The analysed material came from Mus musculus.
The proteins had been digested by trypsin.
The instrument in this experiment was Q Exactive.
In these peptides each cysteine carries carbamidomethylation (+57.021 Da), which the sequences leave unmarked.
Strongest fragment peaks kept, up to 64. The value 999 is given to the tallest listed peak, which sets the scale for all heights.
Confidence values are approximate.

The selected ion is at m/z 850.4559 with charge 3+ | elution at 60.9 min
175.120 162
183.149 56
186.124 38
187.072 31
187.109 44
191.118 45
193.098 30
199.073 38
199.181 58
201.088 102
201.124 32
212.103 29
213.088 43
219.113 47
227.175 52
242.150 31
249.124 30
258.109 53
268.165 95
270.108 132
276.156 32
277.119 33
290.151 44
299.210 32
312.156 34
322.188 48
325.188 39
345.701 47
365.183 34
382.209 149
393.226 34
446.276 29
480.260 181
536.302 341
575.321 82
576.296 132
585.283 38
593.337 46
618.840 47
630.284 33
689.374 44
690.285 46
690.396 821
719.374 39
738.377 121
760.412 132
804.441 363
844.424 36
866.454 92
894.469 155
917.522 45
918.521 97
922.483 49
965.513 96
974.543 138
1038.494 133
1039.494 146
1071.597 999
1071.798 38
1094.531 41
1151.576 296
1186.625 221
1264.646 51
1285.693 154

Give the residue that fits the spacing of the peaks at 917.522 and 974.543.
For a gap of 57.021, the match is glycine (G), with residue mass 57.021.

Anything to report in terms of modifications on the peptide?
No, there is none to report.

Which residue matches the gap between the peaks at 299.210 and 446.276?
It works out to 147.066, which fits phenylalanine (F) (residue mass 147.068).

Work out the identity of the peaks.
175.120 [y1 +R] | 322.188 [y2 +F] | 393.226 [y3 +A] | 480.260 [y4 +S] | 593.337 [y5 +I] | 690.396 [y6 +P] | 345.701 [y6²⁺] | 804.441 [y7 +N] | 917.522 [y8 +L] | 974.543 [y9 +G] | 1071.597 [y10 +P] | 536.302 [y10²⁺] | 1186.625 [y11 +D] | 1285.693 [y12 +V] | 299.210 [b3 +IGK] | 446.276 [b4 +F] | 575.321 [b5 +E] | 738.377 [b6 +Y] | 894.469 [b8 +GV] | 965.513 [b9 +A] | 1151.576 [b11 +EG] | 576.296 [b11²⁺] | 1264.646 [b12 +I] | 186.124 [internal GK] | 187.072 [internal EG] | 191.118 [internal AF-CO] | 201.088 [internal AE] | 201.124 [internal IS] | 212.103 [internal NP] | 213.088 [internal DP] | 219.113 [internal AF] | 249.124 [internal FE-CO] | 258.109 [internal AEG] | 268.165 [internal PGL] | 270.108 [internal DPG] | 277.119 [internal FE] | 312.156 [internal VDP] | 325.188 [internal LNP] | 382.209 [internal PGLN]

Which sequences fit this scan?
#1 IGKFEYGVAEGIVDPGLNPISAFR [confident]